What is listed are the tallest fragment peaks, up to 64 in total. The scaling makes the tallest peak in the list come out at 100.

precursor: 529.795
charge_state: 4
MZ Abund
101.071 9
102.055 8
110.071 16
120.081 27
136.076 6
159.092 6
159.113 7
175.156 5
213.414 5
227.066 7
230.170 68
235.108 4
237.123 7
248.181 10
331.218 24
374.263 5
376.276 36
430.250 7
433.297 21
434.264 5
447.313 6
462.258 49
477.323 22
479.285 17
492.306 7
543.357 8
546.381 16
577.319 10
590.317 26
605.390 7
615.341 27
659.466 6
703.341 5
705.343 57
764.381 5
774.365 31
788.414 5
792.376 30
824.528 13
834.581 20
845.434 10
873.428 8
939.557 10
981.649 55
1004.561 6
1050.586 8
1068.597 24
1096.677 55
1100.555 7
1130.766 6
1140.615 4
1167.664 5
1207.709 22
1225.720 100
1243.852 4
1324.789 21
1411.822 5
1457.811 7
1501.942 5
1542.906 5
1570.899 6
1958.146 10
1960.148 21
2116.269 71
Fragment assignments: 101.071 = immonium Q | 102.055 = immonium E | 120.081 = immonium F | 230.170 = cleaved tag | 331.218 = b(1) | 376.276 = y(1) | 434.264 = a(2) | 462.258 = b(2) | 477.323 = y(2) | 590.317 = b(3) | 705.343 = b(4) | 764.381 = a(5) | 774.365 = b(5)-H2O | 792.376 = b(5) | 834.581 = y(3) | 873.428 = b(6)-H2O | 981.649 = y(4) | 1096.677 = y(5) | 1207.709 = y(6)-H2O | 1225.720 = y(6) | 1324.789 = y(7) | 1411.822 = y(8)
Potential peptides:
#1 [TMT6plex]-TMQDSVEDFK[TMT6plex]TK[TMT6plex] (very strong)
Elemental formula: C84[13C]12H157N18[15N]3O29S
Calculated monoisotopic mass: 2115.1490 Da
Explained intensity: 61%
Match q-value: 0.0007
Species: Homo sapiens
Neutral mass: 2115.151 Da

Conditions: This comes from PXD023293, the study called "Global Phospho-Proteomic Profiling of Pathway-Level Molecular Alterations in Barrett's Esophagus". The sample material stems from Homo sapiens. Digestion protease: trypsin. Measurements were performed with Q Exactive HF-X as the instrument. Fragment m/z values are singly charged equivalents where a charge could be assigned, and as recorded otherwise.